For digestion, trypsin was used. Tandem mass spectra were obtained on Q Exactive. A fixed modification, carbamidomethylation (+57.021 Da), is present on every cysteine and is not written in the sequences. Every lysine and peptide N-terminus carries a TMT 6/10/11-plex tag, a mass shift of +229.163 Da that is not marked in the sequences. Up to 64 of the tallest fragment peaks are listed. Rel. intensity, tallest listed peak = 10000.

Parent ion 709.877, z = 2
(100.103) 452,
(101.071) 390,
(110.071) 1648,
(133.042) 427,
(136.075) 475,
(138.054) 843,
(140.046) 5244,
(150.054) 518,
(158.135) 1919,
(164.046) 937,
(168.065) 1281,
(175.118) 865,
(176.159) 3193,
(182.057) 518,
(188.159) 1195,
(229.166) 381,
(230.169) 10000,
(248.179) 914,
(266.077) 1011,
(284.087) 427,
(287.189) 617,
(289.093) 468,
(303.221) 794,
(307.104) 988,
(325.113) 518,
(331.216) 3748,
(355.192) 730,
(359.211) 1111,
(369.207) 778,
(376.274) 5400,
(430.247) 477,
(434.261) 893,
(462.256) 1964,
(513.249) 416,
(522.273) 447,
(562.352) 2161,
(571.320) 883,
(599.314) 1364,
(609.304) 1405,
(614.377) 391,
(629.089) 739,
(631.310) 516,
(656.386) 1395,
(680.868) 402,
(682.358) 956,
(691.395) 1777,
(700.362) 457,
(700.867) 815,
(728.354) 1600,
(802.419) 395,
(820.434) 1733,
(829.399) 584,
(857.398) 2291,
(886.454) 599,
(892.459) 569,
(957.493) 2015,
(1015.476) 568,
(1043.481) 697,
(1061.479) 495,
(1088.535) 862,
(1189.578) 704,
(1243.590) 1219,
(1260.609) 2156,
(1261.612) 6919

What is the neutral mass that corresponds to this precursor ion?
Taking the proton mass 1.00728 off the m/z and then multiplying by 2 gives 1417.739 Da.

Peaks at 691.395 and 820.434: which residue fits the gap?
A residue mass of 129.043, that of glutamate (E), matches the observed gap of 129.039.

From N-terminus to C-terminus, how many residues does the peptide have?
Length: 7 residues.

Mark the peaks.
110.071 = imm(H) | 230.169 = cleaved tag | 303.221 = a1 | 331.216 = b1 | 376.274 = y1 | 434.261 = a2 | 462.256 = b2 | 562.352 = y2 | 571.320 = a3 | 599.314 = b3 | 691.395 = y3 | 700.362 = a4 | 700.867 = precursor-18^2 | 728.354 = b4 | 802.419 = y4-18 | 820.434 = y4 | 829.399 = a5 | 857.398 = b5 | 957.493 = y5 | 1015.476 = a6 | 1043.481 = b6 | 1088.535 = y6

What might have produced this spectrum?
1. TMHEEWK 99%

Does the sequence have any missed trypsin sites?
Zero missed sites.

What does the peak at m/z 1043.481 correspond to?
Ion: b6. m/z: 1043.481. Corresponds to the first 6 residues (TMHEEW), charge 1+.

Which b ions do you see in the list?
b1, b2, b3, b4, b5 and b6.